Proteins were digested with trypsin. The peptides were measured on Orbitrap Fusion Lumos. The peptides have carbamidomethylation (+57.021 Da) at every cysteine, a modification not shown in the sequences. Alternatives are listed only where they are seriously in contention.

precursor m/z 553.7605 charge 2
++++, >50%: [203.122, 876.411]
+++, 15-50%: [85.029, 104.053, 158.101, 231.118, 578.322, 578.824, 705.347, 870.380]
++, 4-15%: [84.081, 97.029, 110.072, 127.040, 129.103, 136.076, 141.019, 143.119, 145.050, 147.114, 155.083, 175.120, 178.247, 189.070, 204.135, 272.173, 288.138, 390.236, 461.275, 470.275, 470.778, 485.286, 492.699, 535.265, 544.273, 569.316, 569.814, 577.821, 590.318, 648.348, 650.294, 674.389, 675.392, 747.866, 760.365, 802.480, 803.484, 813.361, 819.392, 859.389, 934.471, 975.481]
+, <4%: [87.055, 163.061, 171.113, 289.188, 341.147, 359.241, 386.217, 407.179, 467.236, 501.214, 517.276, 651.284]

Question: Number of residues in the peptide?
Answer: Number of residues: 11.

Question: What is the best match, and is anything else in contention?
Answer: MVGNDEATAAK (prob. 99%)

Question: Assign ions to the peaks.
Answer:
- 84.081: immonium K-NH3
- 87.055: immonium N
- 104.053: immonium M
- 129.103: y1-H2O
- 147.114: y1
- 203.122: a2
- 231.118: b2
- 288.138: b3
- 289.188: y3
- 390.236: y4
- 461.275: y5
- 590.318: y6
- 705.347: y7
- 819.392: y8
- 859.389: y9-NH3
- 876.411: y9
- 975.481: y10

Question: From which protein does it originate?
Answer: Metalloendopeptidase PepO (CLI71_04170, A0A0S3UJX5), residues 206 to 216 (shared; other genes: 8).

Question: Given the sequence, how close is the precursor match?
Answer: Calculation gives m/z 553.7610, hence an error of -0.8 ppm.